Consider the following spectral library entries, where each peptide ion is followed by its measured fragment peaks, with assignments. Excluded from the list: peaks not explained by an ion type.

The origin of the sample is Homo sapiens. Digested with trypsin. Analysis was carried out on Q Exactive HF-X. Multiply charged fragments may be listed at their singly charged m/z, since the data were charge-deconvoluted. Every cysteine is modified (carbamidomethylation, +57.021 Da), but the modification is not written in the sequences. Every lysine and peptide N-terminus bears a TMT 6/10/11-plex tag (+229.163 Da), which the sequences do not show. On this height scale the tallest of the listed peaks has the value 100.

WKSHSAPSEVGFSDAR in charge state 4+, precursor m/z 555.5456
- 102.0552|14 imm. E
- 110.0716|28 imm. H
- 112.0872|6 imm. R-NH3
- 120.0811|43 imm. F
- 157.0977|11 internal-VG
- 158.0929|13 y(1)-NH3
- 167.0820|14 internal-PS-H2O
- 175.1195|50 y(1)
- 177.1028|14 internal-GF-CO
- 185.0927|11 internal-PS
- 205.0979|6 internal-GF
- 229.1304|10 y(2)-NH3
- 230.1710|70 intact tag
- 246.1569|100 y(2)
- 296.1253|11 internal-PSE-H2O
- 314.1368|10 internal-PSE
- 361.1841|6 y(3)
- 448.2158|17 y(4)
- 595.2853|11 y(5)
- 652.3073|57 y(6)
- 751.3759|16 y(7)
- 773.5089|7 b(2)
- 832.5469|7 a(3)
- 860.5417|25 b(3)
- 967.4510|9 y(9)
- 969.6065|61 a(4)
- 997.6016|66 b(4)
- 1056.6382|45 a(5)
- 1066.6232|59 b(5)-H2O
- 1084.6340|94 b(5)
- 1127.6754|42 a(6)
- 1137.6604|27 b(6)-H2O
- 1155.6711|79 b(6)
- 1252.7257|7 b(7)
- 1311.7634|8 a(8)
- 1321.7461|24 b(8)-H2O
- 1339.7555|13 b(8)
- 1440.8044|14 a(9)
- 1450.7881|7 b(9)-H2O
- 1468.7991|16 b(9)
Confidence: almost certain, 99%

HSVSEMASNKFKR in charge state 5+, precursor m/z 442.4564
- 102.0552|5 imm. E
- 104.0530|7 imm. M
- 110.0715|8 imm. H
- 175.1195|14 y(1)
- 184.1188|17 b(1)++
- 189.0875|9 internal-SE-CO
- 217.0825|12 internal-SE
- 218.6296|9 b(2)-H2O++
- 227.6349|11 b(2)++
- 230.1709|40 intact tag
- 339.2352|9 a(1)
- 367.2301|40 b(1)
- 426.2673|6 a(2)
- 436.2517|14 b(2)-H2O
- 454.2622|31 b(2)
- 525.3365|23 a(3)
- 535.3196|3 b(3)-H2O
- 622.3521|5 b(4)-H2O
- 640.3622|4 b(4)
- 751.3937|2 b(5)-H2O
- 1133.7191|4 y(5)-NH3
- 1220.7551|8 y(6)-NH3
- 1237.7772|5 y(6)
- 1291.7935|7 y(7)-NH3
- 1308.8184|21 y(7)
- 1422.8363|4 y(8)-NH3
- 1439.8594|45 y(8)
- 1550.8887|7 y(9)-H2O
- 1568.9022|27 y(9)
- 1637.9244|6 y(10)-H2O
- 1655.9344|100 y(10)
- 1755.0020|5 y(11)
Confidence: almost certain, 99%

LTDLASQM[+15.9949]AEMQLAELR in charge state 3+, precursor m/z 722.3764
- 101.0712|14 imm. Q
- 102.0552|4 imm. E
- 104.0530|6 imm. M
- 158.0929|10 y(1)-NH3
- 175.1195|33 y(1)
- 191.0854|6 internal-M[+15.9949]A-CO
- 201.0875|11 internal-AE
- 216.0985|13 internal-SQ
- 219.0805|8 internal-M[+15.9949]A
- 230.1710|23 intact tag
- 260.1073|11 internal-MQ
- 271.1772|9 y(2)-NH3
- 288.2040|44 y(2)
- 314.1720|5 internal-LAE
- 315.2604|5 a(1)
- 330.1124|4 internal-M[+15.9949]AE-H2O
- 343.2552|12 b(1)
- 348.1232|7 internal-M[+15.9949]AE
- 363.1344|3 internal-SQM[+15.9949]
- 371.1394|5 internal-EMQ-H2O
- 373.1915|3 internal-MQL
- 389.1499|3 internal-EMQ
- 417.2469|12 y(3)
- 444.3029|5 b(2)
- 488.2841|21 y(4)
- 559.3307|100 b(3)
- 601.3690|21 y(5)
- 644.4208|4 a(4)
- 672.4152|77 b(4)
- 711.4166|3 y(6)-H2O
- 712.3997|7 y(6)-NH3
- 715.4582|5 a(5)
- 729.4279|20 y(6)
- 743.4526|72 b(5)
- 802.4890|4 a(6)
- 812.4739|24 b(6)-H2O
- 830.4851|18 b(6)
- 860.4684|36 y(7)
- 940.5328|14 b(7)-H2O
- 958.5436|13 b(7)
- 989.5112|25 y(8)
- 1041.5812|12 b(8)-CH4SO
- 1060.5487|30 y(9)
- 1087.5674|9 b(8)-H2O
- 1105.5797|16 b(8)
- 1143.5864|16 y(10)-CH4SO
- 1241.6610|4 b(10)-CH4SO
Confidence: almost certain, 99%